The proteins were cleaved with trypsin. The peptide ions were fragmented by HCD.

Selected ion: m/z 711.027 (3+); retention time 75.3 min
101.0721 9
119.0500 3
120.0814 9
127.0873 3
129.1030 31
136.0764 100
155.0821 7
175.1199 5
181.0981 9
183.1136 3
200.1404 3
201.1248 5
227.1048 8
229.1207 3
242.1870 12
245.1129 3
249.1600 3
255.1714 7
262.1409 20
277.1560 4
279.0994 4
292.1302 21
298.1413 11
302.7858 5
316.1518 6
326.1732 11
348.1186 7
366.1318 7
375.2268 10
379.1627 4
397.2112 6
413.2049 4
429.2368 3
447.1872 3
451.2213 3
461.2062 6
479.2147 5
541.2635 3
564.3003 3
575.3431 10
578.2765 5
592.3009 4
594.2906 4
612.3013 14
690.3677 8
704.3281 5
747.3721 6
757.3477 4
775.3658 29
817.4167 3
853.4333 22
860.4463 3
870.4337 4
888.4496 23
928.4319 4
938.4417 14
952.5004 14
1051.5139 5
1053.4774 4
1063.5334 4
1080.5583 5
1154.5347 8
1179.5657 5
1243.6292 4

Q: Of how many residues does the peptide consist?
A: Number of residues: 18.

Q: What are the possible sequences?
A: APEVSQYIYQVYDSILKN(+0.98) (0.99)

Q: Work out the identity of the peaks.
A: {"imm. Q": 101.0721, "imm. Y": 136.0764, "internal SI-H2O": 183.1136, "internal SI": 201.1248, "internal PE": 227.1048, "internal EV": 229.1207, "internal LK": 242.1870, "y2-NH3": 245.1129, "internal YI-CO": 249.1600, "y2": 262.1409, "internal YI": 277.1560, "internal YD": 279.0994, "internal QY": 292.1302, "b3": 298.1413, "internal EVS": 316.1518, "internal PEV": 326.1732, "internal YDS-H2O": 348.1186, "internal YDS": 366.1318, "y3": 375.2268, "internal SQY": 379.1627, "b4": 397.2112, "internal PEVS": 413.2049, "internal DSIL": 429.2368, "internal YDSI": 479.2147, "internal PEVSQ": 541.2635, "y5": 575.3431, "b6-H2O": 594.2906, "b6": 612.3013, "y6": 690.3677, "internal PEVSQY": 704.3281, "a7": 747.3721, "b7-H2O": 757.3477, "b7": 775.3658, "y7": 853.4333, "b8-H2O": 870.4337, "b8": 888.4496, "y8": 952.5004, "b9": 1051.5139, "y9-NH3": 1063.5334, "y9": 1080.5583, "b10": 1179.5657, "y10": 1243.6292}

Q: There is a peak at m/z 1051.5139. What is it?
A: m/z 1051.5139: b9, the first 9 residues (APEVSQYIY), charge 1+.

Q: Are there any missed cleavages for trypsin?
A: The count is 1, after K17.